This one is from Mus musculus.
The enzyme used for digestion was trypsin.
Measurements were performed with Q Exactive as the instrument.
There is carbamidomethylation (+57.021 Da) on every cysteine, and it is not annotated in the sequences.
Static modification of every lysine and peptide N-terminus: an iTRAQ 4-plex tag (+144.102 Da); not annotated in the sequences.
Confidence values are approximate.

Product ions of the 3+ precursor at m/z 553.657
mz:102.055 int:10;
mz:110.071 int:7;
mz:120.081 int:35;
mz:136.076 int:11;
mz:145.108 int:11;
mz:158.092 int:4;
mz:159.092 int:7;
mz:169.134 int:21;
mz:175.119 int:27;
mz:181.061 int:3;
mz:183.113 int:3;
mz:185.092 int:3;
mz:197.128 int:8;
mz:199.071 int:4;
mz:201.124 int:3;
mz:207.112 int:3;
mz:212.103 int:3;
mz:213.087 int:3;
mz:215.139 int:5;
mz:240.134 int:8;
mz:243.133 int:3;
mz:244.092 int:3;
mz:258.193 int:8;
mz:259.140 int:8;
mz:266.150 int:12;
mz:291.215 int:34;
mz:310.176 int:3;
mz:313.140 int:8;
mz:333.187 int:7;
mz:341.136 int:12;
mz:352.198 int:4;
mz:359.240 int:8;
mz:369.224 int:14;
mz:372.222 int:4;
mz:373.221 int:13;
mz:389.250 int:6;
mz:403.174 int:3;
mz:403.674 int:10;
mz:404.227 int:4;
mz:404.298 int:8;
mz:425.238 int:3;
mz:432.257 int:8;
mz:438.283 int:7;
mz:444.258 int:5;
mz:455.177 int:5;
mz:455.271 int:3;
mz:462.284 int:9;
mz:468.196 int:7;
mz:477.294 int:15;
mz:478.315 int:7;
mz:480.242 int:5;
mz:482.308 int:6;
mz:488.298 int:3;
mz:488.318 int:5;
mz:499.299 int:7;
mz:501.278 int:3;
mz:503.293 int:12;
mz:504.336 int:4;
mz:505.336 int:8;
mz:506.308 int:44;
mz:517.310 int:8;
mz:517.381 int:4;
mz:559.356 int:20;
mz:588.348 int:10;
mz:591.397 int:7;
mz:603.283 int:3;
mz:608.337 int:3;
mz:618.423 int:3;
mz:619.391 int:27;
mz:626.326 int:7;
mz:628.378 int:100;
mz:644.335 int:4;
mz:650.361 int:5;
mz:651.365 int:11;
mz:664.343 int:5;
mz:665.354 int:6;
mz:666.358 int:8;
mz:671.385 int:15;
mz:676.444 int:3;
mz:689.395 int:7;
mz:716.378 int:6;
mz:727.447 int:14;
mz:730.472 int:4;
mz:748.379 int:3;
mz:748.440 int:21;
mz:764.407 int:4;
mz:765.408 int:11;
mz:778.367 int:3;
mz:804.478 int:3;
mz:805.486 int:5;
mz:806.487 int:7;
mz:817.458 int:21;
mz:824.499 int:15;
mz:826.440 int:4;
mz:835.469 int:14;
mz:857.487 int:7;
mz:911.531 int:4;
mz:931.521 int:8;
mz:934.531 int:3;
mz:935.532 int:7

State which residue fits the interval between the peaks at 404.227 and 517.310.
A difference of 113.083 is observed; it matches leucine or isoleucine (L/I), residue mass 113.084.

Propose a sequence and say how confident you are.
* TTGIATIEVFLPPR, 0.99

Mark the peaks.
E immonium at 102.055, F immonium at 120.081, tag ion at 145.108, y1-NH3 at 158.092, y1 at 175.119, y3-NH3 at 352.198, y3 at 369.224, b3 at 404.227, y4 at 482.308, b4-H2O at 499.299, b4 at 517.310, b5 at 588.348, y11++ at 628.378, b6-H2O at 671.385, b6 at 689.395, y7 at 857.487, b8 at 931.521

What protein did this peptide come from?
NEDD8 ultimate buster 1 (Nub1, P54729), residues 79 to 92.

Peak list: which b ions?
b3, b4, b5, b6 and b8.

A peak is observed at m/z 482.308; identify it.
At m/z 482.308: y4, corresponding to the last 4 residues (LPPR), charge 1+.